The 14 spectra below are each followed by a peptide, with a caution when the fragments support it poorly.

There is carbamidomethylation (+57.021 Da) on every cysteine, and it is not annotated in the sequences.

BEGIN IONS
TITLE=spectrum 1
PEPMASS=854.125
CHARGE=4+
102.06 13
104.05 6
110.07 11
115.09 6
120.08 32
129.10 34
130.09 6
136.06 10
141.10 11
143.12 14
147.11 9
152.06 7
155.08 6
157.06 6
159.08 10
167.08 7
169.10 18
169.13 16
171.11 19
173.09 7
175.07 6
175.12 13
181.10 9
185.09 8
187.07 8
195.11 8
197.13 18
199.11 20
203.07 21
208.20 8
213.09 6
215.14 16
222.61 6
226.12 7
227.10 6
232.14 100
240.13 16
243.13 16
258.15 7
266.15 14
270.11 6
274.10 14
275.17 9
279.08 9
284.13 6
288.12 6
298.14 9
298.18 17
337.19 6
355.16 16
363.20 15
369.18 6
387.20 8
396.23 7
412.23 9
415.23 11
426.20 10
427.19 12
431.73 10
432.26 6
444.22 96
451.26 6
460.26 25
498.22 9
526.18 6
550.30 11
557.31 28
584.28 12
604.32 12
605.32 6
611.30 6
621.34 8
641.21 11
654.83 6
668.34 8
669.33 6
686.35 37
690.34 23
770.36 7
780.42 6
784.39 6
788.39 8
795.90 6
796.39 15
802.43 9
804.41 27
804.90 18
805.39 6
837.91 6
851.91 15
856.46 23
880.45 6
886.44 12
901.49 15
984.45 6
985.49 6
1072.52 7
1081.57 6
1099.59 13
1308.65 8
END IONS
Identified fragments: 110.07 (Imm-H), 129.10 (y1-H2O), 130.09 (y1-NH3), 147.11 (y1), 175.07 (a2), 203.07 (b2), 258.15 (y2-NH3), 274.10 (b3), 275.17 (y2), 284.13 (y5-NH3++), 412.23 (y3), 426.20 (y8-H2O++), 584.28 (y5), 654.83 (y12++), 690.34 (y13++), 796.39 (y15++), 837.91 (y16-H3PO4++), 886.44 (y17-H3PO4++), 984.45 (y9), 1308.65 (y12)
Proposed sequence: SDAPAADAATADATGDAAPT[Phospho]PDAPVKDVADGDHQK via the M+1 peak
Conf.: 0.90
PTMs: phosphorylation on T20
Formula: C137H215N40O60P
Calculated mass: 3411.4740 Da
Intensity explained: 18%
Taxon: Neurospora crassa
Order not fixed by the main ion series: S1-D2, P4-T20, P21-D22, P24-K26, D27-D30, G31-D32

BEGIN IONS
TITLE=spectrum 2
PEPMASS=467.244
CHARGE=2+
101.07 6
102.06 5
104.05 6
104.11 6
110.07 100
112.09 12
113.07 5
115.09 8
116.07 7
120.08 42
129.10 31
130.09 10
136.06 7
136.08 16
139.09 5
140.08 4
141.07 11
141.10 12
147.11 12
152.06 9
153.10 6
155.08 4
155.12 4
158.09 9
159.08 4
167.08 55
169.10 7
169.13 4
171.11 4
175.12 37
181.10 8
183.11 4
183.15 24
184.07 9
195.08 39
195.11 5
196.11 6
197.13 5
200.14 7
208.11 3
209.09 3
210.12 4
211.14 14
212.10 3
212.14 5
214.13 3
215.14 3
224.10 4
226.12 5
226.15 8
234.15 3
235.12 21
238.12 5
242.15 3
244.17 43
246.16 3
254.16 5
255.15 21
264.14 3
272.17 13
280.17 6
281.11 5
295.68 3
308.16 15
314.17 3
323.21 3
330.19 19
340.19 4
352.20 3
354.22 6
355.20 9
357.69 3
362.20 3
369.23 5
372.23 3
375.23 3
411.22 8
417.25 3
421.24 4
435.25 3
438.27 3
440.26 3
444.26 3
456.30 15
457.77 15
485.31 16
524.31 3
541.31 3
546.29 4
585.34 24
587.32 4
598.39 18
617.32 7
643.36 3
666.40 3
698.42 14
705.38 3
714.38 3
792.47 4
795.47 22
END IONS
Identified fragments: 101.07 (Imm-Q), 129.10 (y1-H2O), 130.09 (y1-NH3), 141.07 (b2-H3PO4), 147.11 (y1), 226.15 (y2-H2O), 238.12 (b3-H3PO4), 244.17 (y2), 355.20 (y3-NH3), 372.23 (y3), 485.31 (y4), 598.39 (y5)
Proposed sequence: AS[Phospho]PLLQPK
Conf.: 0.90
PTMs: phosphorylation on S2
Formula: C39H69N10O14P
Calculated mass: 932.4732 Da
Intensity explained: 17%
Taxon: Neurospora crassa
Order not fixed by the main ion series: A1-P3

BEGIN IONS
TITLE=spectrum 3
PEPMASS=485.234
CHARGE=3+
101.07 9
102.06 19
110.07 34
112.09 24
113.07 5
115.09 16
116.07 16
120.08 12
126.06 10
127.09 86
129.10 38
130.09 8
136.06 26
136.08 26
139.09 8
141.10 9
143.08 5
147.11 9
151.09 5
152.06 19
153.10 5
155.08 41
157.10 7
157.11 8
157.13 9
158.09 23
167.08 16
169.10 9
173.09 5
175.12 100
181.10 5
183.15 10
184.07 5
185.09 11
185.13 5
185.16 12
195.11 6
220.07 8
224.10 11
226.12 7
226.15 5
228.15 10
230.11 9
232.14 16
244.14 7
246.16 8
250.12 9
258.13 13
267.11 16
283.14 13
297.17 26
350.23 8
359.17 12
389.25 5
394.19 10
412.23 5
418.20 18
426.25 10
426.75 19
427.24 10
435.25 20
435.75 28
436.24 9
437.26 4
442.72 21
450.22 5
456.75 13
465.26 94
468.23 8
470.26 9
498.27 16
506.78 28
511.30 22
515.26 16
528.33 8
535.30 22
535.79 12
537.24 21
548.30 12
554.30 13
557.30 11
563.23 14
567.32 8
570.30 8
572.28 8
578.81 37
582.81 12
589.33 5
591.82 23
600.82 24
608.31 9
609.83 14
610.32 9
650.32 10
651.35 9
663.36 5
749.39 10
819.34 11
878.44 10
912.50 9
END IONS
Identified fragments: 102.06 (Imm-E), 112.09 (Imm-R-NH3), 127.09 (a2), 155.08 (b2), 157.11 (y1-H2O), 158.09 (y1-NH3), 175.12 (y1), 224.10 (b3-H2O), 389.25 (y3), 412.23 (int PSRA), 456.75 (y8-NH3++), 465.26 (y8++), 506.78 (y9-H3PO4++), 557.30 (y10-H3PO4++), 589.33 (y5), 600.82 (y11-H3PO4++), 912.50 (y8-NH3)
Proposed sequence: GPSTT[Phospho]PSRAETLR via the M+1 peak
Conf.: 0.95
PTMs: phosphorylation on T5
Formula: C56H98N19O24P
Calculated mass: 1451.6770 Da
Intensity explained: 33%
Taxon: Neurospora crassa
Order not fixed by the main ion series: G1-P2, S3-T5, P6-R8, A9-E10, T11-L12

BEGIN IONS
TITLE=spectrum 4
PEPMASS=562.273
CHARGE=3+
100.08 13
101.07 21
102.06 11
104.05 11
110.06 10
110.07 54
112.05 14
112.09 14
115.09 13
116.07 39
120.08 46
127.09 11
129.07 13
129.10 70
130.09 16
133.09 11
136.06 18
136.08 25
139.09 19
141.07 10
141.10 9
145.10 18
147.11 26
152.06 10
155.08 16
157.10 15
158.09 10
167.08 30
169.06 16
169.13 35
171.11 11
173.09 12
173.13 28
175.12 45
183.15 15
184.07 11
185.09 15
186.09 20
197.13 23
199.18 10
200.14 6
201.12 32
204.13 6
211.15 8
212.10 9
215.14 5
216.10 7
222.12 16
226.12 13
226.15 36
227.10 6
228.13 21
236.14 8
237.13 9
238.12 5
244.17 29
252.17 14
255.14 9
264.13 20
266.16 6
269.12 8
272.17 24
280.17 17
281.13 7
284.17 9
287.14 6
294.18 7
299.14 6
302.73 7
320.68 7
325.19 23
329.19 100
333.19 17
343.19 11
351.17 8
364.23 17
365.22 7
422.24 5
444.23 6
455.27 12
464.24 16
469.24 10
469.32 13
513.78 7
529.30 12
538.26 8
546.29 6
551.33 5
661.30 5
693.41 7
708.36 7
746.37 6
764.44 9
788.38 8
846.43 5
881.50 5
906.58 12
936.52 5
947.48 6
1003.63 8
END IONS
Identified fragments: no assignments
Proposed sequence: none found

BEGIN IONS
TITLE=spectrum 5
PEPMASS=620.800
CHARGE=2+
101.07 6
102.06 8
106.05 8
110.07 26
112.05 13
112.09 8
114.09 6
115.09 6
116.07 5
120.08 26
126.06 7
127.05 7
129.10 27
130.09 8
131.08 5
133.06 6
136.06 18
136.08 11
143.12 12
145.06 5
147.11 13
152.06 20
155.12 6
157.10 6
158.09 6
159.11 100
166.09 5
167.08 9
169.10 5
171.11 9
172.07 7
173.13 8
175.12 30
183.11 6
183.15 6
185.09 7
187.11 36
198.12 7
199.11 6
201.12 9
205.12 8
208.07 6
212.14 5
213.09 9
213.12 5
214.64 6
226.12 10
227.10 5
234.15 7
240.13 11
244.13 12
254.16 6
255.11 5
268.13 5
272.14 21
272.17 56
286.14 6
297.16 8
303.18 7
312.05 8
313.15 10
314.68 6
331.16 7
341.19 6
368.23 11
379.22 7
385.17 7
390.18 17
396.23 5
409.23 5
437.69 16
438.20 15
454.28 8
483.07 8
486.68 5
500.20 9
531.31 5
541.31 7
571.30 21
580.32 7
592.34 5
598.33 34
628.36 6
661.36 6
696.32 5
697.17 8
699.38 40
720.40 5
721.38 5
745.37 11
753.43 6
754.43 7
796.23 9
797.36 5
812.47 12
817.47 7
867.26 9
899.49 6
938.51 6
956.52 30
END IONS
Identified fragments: 112.09 (Imm-R-NH3), 158.09 (y1-NH3), 159.11 (a2), 169.10 (b2-H2O), 175.12 (y1), 187.11 (b2), 226.12 (b3-H2O), 244.13 (b3), 254.16 (y2-H2O), 272.17 (y2), 313.15 (b4-H2O), 331.16 (b4), 390.18 (y7-H2O++), 454.28 (y4-H3PO4), 541.31 (y5-H3PO4), 598.33 (y6-H3PO4), 696.32 (y6), 699.38 (y7-H3PO4), 797.36 (y7), 812.47 (y8-H3PO4), 899.49 (y9-H3PO4), 956.52 (y10-H3PO4)
Proposed sequence: SVGSLTGSIS[Phospho]PR
Conf.: 0.98
PTMs: phosphorylation on S10
Formula: C48H86N15O21P
Calculated mass: 1239.5860 Da
Intensity explained: 40%
Taxon: Neurospora crassa
Order not fixed by the main ion series: S1-V2, G7-S10

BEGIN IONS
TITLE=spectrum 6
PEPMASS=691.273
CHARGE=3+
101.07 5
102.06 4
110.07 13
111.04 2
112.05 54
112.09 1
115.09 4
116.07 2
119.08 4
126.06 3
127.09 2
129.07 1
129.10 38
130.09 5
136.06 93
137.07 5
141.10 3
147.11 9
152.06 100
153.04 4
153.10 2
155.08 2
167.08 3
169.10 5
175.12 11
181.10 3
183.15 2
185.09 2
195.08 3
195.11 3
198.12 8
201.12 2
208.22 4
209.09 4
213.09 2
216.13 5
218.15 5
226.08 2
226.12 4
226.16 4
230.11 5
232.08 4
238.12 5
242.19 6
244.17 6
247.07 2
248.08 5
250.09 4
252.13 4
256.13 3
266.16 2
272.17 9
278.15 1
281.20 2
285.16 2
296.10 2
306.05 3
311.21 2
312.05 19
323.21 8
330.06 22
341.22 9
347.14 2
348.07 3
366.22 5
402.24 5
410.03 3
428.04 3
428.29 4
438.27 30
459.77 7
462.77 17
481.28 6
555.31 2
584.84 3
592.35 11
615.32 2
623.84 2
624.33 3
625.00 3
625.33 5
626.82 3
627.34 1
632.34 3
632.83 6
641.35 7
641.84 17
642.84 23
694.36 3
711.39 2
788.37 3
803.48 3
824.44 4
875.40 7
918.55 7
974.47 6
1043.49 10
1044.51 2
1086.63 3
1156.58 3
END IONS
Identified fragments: no assignments
Proposed sequence: unassigned

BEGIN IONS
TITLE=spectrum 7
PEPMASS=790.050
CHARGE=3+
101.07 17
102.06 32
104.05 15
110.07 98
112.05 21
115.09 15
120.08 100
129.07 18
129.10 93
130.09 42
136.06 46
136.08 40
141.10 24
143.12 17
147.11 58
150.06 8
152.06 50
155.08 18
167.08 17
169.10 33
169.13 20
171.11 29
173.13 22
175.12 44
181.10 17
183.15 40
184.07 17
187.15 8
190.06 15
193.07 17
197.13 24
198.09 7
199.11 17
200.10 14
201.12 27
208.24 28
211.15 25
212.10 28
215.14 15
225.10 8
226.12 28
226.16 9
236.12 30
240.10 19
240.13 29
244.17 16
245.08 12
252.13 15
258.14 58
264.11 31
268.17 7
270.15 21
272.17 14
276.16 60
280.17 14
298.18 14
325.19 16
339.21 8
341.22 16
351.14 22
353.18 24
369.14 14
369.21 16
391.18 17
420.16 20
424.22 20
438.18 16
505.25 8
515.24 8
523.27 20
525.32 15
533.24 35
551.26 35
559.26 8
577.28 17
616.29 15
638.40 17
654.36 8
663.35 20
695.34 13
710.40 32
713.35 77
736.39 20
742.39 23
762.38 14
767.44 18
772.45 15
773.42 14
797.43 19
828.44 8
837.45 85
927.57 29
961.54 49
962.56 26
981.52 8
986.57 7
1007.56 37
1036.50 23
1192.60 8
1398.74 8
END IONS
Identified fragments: 101.07 (Imm-Q), 102.06 (Imm-E), 110.07 (Imm-H), 129.10 (y1-H2O), 130.09 (y1-NH3), 147.11 (y1), 198.09 (b4-H3PO4++), 252.13 (int PTA-H2O), 258.14 (y2-H2O), 270.15 (int PTA), 276.16 (y2), 280.17 (int SIP-H2O), 298.18 (int SIP), 369.21 (int PTAV), 391.18 (y3), 616.29 (y5), 638.40 (int PTAVIR), 695.34 (y6-H2O), 713.35 (y6), 828.44 (y15-H2O++), 837.45 (y15++), 1036.50 (y9), 1192.60 (y10)
Proposed sequence: TSHS[Phospho]SIPTAVIRPPEPPQDEK via the M+2 peak
Conf.: 0.30
Runners-up: TS[Phospho]HSSIPTAVIRPPEPPQDEK via the M+2 peak, 0.25; TSHSS[Phospho]IPTAVIRPPEPPQDEK via the M+2 peak, 0.20; T[Phospho]SHSSIPTAVIRPPEPPQDEK via the M+2 peak, 0.10
Taxon: Neurospora crassa

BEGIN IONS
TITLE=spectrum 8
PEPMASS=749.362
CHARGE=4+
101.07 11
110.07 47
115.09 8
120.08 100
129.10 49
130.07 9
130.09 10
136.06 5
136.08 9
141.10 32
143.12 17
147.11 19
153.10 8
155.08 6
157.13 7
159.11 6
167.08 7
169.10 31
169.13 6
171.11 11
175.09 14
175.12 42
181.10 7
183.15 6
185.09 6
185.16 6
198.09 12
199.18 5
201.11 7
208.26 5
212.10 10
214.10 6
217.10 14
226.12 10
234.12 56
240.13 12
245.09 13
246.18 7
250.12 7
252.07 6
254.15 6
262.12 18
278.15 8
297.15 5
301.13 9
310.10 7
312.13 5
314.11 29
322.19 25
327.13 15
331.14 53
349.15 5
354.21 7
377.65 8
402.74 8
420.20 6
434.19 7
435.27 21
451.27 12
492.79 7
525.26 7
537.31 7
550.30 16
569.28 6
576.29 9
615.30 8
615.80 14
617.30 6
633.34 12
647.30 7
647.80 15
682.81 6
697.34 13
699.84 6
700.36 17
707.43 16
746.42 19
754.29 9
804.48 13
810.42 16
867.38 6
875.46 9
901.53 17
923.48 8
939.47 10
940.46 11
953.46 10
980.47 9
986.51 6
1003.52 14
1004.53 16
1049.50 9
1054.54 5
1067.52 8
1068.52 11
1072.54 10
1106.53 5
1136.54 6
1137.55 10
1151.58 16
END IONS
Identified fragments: 101.07 (Imm-Q), 110.07 (Imm-H), 120.08 (Imm-F), 129.10 (y1-H2O), 130.09 (y1-NH3), 136.08 (Imm-Y), 143.12 (a2), 147.11 (y1), 153.10 (b2-H2O), 171.11 (b2), 240.13 (int APA), 246.18 (y2), 297.15 (int PAAG), 354.21 (int KPQ), 537.31 (y5), 576.29 (y11++), 647.30 (b19+++), 699.84 (y13-H2O++), 923.48 (y9), 953.46 (y17++), 1054.54 (y10), 1136.54 (y21-NH3++), 1151.58 (y11)
Proposed sequence: VAPAAGAS[Phospho]PSAKPQYTQHPMSDAIGSFVK via the M+1 peak
Conf.: 0.65
Runners-up: VAPAAGASPS[Phospho]AKPQYTQHPMSDAIGSFVK via the M+1 peak, 0.15; VAPAAGASPSAKPQY[Phospho]TQHPMSDAIGSFVK via the M+1 peak, 0.10
Taxon: Neurospora crassa

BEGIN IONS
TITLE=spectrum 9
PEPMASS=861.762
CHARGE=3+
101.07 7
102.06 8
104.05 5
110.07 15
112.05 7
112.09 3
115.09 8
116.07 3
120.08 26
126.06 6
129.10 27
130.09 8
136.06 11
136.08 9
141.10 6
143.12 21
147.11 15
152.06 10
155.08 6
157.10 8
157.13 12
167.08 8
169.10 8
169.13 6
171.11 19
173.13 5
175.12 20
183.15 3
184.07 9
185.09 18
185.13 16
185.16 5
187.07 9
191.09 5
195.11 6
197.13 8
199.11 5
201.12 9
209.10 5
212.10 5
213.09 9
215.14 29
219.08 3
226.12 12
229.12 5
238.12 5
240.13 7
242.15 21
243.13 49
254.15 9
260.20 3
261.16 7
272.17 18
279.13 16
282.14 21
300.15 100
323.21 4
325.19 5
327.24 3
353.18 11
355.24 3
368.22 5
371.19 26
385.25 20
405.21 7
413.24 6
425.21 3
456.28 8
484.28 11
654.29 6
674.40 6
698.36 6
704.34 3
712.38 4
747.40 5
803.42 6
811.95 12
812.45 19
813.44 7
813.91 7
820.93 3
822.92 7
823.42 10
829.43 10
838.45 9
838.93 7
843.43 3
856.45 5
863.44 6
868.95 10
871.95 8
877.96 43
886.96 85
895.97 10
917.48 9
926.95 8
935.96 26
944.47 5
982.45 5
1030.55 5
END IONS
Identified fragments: 102.06 (Imm-E), 112.09 (Imm-R-NH3), 129.10 (y1-H2O), 130.09 (y1-NH3), 147.11 (y1), 215.14 (a2), 242.15 (int GIA), 243.13 (b2), 261.16 (y3), 282.14 (b3-H2O), 300.15 (b3), 355.24 (int GIAI), 371.19 (int EGIA), 385.25 (a4), 405.21 (y5), 413.24 (b4), 456.28 (a5), 484.28 (b5), 674.40 (y7), 712.38 (b7), 838.45 (y18-H3PO4++), 886.96 (y19-H3PO4++), 917.48 (y10-H3PO4), 926.95 (y19-H2O++), 935.96 (y19++), 944.47 (y20-H3PO4++), 1030.55 (y11-H3PO4)
Proposed sequence: IEGIAIDPPSSSSSLLS[Phospho]SSRLGSGGK via the M+1 peak
Conf.: 0.45
Runners-up: IEGIAIDPPSSSSSLLSSS[Phospho]RLGSGGK via the M+1 peak, 0.25; IEGIAIDPPSSSSSLLSS[Phospho]SRLGSGGK via the M+1 peak, 0.15
Taxon: Neurospora crassa

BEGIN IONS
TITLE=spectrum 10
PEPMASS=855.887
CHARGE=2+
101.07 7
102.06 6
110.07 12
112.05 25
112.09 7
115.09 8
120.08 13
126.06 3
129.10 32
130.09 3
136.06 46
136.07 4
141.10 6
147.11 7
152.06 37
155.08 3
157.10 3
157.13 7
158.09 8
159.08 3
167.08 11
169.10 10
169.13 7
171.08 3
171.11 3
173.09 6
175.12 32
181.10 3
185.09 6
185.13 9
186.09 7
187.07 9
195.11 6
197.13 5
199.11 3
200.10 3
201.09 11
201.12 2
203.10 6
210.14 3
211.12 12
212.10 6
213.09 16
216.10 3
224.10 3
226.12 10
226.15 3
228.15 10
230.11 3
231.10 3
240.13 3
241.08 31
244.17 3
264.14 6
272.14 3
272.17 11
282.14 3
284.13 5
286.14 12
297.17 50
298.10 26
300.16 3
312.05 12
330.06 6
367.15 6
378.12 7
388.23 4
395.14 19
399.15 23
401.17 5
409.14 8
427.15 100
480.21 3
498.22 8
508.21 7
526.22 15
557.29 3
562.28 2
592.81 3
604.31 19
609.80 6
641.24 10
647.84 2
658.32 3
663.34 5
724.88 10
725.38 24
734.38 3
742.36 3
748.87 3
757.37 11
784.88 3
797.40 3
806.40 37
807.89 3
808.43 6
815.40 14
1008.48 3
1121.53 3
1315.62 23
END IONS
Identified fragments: 102.06 (Imm-E), 112.09 (Imm-R-NH3), 120.08 (Imm-F), 158.09 (y1-NH3), 175.12 (y1), 210.14 (b2-H2O), 211.12 (b2-NH3), 228.15 (b2), 272.14 (y2-NH3), 297.17 (b3-H3PO4), 367.15 (a3), 378.12 (b3-NH3), 388.23 (y3), 395.14 (b3), 604.31 (y5), 609.80 (y11++), 658.32 (y12++), 806.40 (precursor-H3PO4++), 1008.48 (b10-H3PO4), 1121.53 (y10), 1315.62 (y12)
Proposed sequence: ARS[Phospho]PPPTGFDSEVNR via the M+1 peak
Conf.: 0.99
PTMs: phosphorylation on S3
Formula: C69H109N22O27P
Calculated mass: 1708.7570 Da
Intensity explained: 27%
Taxon: Neurospora crassa
Order not fixed by the main ion series: A1-R2, P6-D10, S11-E12, V13-N14

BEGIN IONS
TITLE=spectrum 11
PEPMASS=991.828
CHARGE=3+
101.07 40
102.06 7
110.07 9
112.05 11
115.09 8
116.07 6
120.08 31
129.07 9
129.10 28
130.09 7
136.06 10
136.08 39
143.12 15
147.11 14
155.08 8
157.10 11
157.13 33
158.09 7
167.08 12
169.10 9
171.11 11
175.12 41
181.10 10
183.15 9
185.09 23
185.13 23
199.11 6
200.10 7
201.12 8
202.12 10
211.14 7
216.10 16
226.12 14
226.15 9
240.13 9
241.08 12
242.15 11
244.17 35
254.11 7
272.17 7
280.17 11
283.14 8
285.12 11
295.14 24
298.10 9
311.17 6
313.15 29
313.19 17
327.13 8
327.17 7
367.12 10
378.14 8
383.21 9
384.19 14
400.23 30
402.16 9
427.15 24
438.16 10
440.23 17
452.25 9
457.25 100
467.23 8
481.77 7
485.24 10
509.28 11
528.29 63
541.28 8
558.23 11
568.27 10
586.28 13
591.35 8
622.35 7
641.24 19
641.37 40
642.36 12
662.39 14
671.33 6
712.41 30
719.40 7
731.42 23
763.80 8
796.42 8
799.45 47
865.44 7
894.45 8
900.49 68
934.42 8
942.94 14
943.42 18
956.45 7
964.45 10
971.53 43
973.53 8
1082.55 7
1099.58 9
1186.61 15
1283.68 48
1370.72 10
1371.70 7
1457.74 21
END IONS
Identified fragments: 101.07 (Imm-Q), 129.07 (int AG), 143.12 (int GI-CO), 155.08 (int GP), 157.10 (int SP-CO), 157.13 (a2), 158.09 (y1-NH3), 167.08 (int SP-H2O), 171.11 (int GI), 175.12 (y1), 181.10 (int PT-H2O), 183.15 (int PL-CO), 185.09 (int SP), 185.13 (b2), 199.11 (int PT), 200.10 (int QA), 201.12 (int LS), 211.14 (int PL), 216.10 (int SQ), 226.12 (int AGP), 242.15 (int IQ), 283.14 (int AGPG), 295.14 (int PSQ-H2O), 313.15 (int PSQ), 313.19 (b3), 383.21 (y4-NH3), 400.23 (y4), 440.23 (y5-NH3), 457.25 (y5), 467.23 (b5-H2O), 485.24 (b5), 528.29 (y6), 568.27 (b6-H3PO4), 641.37 (y7), 712.41 (y8), 799.45 (y9), 865.44 (b9-H3PO4), 900.49 (y10), 971.53 (y11), 1099.58 (y12), 1283.68 (y14), 1370.72 (y15), 1457.74 (y16)
Proposed sequence: AIQN[Deamidated]GT[Phospho]PLSPTLAGISSPSQATSALAGPGAR via the M+1 peak
Conf.: 0.90
PTMs: deamidation on N4 and phosphorylation on T6
Formula: C123H207N36O47P
Calculated mass: 2971.4652 Da
Intensity explained: 59%
Taxon: Neurospora crassa
Order not fixed by the main ion series: A1-I2, N4-G5, T6-I15, P18-S19, P28-A30

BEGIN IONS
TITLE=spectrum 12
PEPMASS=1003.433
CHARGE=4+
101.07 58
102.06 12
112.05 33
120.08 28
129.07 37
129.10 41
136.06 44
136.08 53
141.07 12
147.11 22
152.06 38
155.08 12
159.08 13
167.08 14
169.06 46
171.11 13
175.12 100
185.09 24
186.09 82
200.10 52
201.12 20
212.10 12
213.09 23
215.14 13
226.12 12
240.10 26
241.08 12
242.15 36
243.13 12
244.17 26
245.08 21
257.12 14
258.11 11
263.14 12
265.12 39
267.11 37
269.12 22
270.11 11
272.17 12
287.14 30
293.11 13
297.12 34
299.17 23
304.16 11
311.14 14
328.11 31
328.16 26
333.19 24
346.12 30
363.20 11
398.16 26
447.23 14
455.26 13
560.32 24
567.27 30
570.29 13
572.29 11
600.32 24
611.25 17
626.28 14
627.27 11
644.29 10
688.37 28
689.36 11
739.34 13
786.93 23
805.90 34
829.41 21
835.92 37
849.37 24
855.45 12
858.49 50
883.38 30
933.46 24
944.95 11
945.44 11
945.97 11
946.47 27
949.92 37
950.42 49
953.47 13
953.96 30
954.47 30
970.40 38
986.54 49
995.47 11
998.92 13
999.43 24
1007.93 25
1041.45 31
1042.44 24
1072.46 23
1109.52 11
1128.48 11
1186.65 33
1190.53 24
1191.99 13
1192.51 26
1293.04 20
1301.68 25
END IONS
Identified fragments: 101.07 (Imm-Q), 102.06 (Imm-E), 169.06 (b2-NH3), 175.12 (y1), 186.09 (b2), 269.12 (b3-H2O), 270.11 (b3-NH3), 287.14 (b3), 304.16 (y2), 328.11 (int TED-H2O), 328.16 (int QAQ), 346.12 (int TED), 398.16 (y6-H2O++), 600.32 (y5-H3PO4), 626.28 (b6-H2O), 627.27 (y4), 644.29 (b6), 949.92 (y16-H3PO4++), 950.42 (y16-H3PO4++ 13C), 970.40 (y15++), 998.92 (y16++), 999.43 (y16++ 13C), 1293.04 (y22-H3PO4++)
Proposed sequence: GQTEDLLQAQLEGQQEEDGQQQQQEQDNDARS[Phospho]ER via the M+2 peak
Conf.: 0.75

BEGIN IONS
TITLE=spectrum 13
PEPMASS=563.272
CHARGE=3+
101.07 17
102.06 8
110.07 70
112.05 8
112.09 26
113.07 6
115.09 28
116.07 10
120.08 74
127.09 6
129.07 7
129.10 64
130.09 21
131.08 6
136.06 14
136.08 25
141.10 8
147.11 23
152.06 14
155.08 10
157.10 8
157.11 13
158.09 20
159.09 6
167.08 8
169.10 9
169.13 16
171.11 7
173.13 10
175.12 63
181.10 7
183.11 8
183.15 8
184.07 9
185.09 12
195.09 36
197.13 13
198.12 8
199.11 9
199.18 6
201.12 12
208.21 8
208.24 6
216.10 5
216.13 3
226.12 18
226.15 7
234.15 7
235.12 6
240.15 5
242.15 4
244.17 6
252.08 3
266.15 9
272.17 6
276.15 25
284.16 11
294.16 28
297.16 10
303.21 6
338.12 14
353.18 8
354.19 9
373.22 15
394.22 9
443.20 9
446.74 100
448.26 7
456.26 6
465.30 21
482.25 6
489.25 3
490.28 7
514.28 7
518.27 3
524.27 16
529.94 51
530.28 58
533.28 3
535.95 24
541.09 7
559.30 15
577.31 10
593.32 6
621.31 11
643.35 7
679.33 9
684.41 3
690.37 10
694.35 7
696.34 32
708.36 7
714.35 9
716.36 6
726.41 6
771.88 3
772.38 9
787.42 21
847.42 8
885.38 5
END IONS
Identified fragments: 101.07 (Imm-Q), 110.07 (Imm-H), 112.09 (Imm-R-NH3), 157.11 (y1-H2O), 158.09 (y1-NH3), 175.12 (y1), 195.09 (b2), 276.15 (b3-H2O), 284.16 (int PVS), 294.16 (b3), 297.16 (y5-H3PO4++), 373.22 (y3), 394.22 (y7-H3PO4++), 443.20 (y7++), 456.26 (y4-H3PO4), 490.28 (b5), 530.28 (precursor-H3PO4+++), 559.30 (b6-H2O), 577.31 (b6), 593.32 (y5-H3PO4), 690.37 (y6-H3PO4), 787.42 (y7-H3PO4), 885.38 (y7)
Proposed sequence: HGVPVSPQPPHT[Phospho]PTR via the M+1 peak
Conf.: 0.90
PTMs: phosphorylation on T12
Formula: C71H112N23O23P
Calculated mass: 1685.8039 Da
Intensity explained: 33%
Taxon: Neurospora crassa
Order not fixed by the main ion series: H1-G2, P4-V5, P7-Q8, P9-T12, P13-T14

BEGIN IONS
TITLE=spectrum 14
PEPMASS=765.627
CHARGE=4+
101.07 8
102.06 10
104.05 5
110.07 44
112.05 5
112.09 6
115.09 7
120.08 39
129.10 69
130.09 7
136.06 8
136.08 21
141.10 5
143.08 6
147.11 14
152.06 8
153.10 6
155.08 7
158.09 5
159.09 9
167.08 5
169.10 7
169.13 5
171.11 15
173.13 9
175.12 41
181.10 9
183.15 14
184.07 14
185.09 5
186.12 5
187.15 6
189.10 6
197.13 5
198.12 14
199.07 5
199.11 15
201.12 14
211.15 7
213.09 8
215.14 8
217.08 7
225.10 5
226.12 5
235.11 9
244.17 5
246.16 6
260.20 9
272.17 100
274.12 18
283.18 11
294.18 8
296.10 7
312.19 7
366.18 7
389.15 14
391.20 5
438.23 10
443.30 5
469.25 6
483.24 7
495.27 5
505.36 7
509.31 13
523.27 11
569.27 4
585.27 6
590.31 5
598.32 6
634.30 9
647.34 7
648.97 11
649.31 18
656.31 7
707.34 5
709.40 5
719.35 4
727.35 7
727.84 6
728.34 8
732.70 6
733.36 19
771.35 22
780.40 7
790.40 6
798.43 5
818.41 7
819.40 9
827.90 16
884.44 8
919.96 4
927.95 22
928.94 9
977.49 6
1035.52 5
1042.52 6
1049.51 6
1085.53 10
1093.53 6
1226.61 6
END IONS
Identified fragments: 101.07 (Imm-Q), 102.06 (Imm-E), 110.07 (Imm-H), 112.09 (Imm-R-NH3), 136.08 (Imm-Y), 158.09 (y1-NH3), 175.12 (y1), 187.15 (a2), 197.13 (b2-H2O), 215.14 (b2), 294.18 (b3-H2O), 312.19 (b3), 656.31 (b12++), 927.95 (b16++), 1042.52 (b18++), 1085.53 (y9-H2O)
Proposed sequence: TLPLGY[Phospho]KGESQGHHRLTQQSSQELQR via the M+1 peak
Conf.: 0.30
Runners-up: TLPLGYKGES[Phospho]QGHHRLTQQSSQELQR via the M+1 peak, 0.10; TLPLGYKGESQGHHRLTQQS[Phospho]SQELQR via the M+1 peak, 0.05; TLPLGYKGESQGHHRLTQQSS[Phospho]QELQR via the M+1 peak, 0.05

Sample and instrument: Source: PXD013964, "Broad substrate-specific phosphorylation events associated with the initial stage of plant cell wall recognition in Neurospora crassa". Sample organism: Neurospora crassa. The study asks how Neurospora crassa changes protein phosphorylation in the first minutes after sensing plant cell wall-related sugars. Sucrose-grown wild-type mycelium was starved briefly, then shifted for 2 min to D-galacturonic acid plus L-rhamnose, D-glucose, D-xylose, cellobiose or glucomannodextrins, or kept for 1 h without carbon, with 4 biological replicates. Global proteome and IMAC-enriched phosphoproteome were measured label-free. Peptides were produced with trypsin as the protease. The mass spectrometer was Q Exactive.